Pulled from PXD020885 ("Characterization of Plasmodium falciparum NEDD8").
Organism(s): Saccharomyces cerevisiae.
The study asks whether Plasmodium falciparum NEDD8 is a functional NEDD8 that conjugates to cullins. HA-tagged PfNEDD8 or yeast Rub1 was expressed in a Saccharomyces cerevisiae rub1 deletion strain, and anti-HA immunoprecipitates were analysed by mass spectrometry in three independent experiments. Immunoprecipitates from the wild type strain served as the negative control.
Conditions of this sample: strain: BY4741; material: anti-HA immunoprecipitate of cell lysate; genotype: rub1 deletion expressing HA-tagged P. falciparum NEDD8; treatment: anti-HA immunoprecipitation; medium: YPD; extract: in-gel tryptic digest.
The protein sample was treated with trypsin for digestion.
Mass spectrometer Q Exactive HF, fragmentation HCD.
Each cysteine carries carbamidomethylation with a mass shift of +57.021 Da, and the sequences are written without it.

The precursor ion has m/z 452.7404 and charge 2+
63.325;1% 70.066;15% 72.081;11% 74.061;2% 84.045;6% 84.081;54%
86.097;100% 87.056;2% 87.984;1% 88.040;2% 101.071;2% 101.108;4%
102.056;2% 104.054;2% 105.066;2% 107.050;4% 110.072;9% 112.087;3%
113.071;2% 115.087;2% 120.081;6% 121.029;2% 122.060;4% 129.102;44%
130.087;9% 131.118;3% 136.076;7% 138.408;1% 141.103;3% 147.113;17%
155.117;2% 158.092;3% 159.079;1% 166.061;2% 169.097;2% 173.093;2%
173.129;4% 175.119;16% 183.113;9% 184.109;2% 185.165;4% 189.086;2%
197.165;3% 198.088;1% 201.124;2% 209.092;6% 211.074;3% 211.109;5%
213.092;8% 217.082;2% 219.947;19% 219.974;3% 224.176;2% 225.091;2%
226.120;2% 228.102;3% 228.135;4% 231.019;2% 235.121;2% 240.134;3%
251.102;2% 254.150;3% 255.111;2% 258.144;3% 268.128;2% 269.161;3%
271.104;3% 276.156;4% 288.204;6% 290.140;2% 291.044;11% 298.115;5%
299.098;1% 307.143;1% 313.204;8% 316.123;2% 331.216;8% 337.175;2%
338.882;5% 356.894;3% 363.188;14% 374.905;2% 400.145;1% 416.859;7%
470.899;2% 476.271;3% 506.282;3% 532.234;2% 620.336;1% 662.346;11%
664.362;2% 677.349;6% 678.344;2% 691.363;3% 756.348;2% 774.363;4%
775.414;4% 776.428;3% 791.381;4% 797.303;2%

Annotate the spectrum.
  147.113 y1
  276.156 y2
  363.188 y3
  476.271 y4
  677.349 y7
  791.381 y8
  228.135 b2
  129.102 y1-H2O
  130.087 y1-NH3
  258.144 y2-H2O
  774.363 y8-NH3
  211.109 b2-NH3
  268.128 b3-NH3
  84.045 immonium E-H2O
  84.081 immonium K-NH3
  86.097 immonium L/I
  87.056 immonium N
  101.108 immonium K
  102.056 immonium E

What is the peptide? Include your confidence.
LNGGSISEK
Confidence in the match: 0.99

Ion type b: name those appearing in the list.
b2.

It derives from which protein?
Large ribosomal subunit protein uL3 (RPL3, P14126), residues 183 to 191.